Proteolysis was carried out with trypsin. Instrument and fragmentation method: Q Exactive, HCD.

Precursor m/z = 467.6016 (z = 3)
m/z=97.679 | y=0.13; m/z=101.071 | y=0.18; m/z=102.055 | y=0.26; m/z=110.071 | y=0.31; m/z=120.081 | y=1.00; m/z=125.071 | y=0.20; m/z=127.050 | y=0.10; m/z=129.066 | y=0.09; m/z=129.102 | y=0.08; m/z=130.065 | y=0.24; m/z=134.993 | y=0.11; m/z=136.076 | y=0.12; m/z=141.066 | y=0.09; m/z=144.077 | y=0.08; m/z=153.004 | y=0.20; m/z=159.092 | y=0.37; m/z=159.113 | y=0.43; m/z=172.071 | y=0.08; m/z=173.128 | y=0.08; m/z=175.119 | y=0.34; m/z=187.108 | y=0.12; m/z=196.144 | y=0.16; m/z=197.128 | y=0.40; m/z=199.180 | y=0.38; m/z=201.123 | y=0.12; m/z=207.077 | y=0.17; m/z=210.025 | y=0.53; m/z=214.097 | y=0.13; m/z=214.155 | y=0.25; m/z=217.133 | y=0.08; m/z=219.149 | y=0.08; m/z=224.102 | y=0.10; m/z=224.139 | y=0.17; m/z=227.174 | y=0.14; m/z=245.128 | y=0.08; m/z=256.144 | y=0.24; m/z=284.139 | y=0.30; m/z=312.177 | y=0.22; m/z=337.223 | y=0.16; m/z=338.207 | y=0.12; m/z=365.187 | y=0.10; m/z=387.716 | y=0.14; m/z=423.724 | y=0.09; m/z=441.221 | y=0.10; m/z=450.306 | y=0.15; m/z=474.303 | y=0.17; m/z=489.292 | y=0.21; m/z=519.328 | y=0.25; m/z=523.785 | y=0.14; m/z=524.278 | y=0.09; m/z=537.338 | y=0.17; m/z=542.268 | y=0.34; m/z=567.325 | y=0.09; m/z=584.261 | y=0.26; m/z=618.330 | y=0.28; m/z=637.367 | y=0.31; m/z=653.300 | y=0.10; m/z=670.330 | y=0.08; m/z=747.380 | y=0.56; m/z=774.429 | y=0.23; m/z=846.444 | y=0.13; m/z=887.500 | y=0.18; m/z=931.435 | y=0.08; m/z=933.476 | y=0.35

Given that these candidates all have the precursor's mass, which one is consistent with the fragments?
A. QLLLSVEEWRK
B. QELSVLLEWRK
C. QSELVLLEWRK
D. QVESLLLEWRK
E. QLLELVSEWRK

A fits best. b and y ions that find a matching peak: 7 for A, 2 for B, 2 for C, 2 for D and 3 for E.

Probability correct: 99%
Fragment matches: a_1 (101.07), E immonium (102.06), y_1-H2O (129.10), W immonium (159.09), a_2 (214.16), b_2-H2O (224.14), b_3-H2O (337.22), b_3-NH3 (338.21), y_5-H2O++ (365.19), y_6++ (423.72), b_4-H2O (450.31), y_3 (489.29), y_8++ (523.79), b_5-H2O (537.34), y_4 (618.33), y_5 (747.38), y_6 (846.44), y_7 (933.48)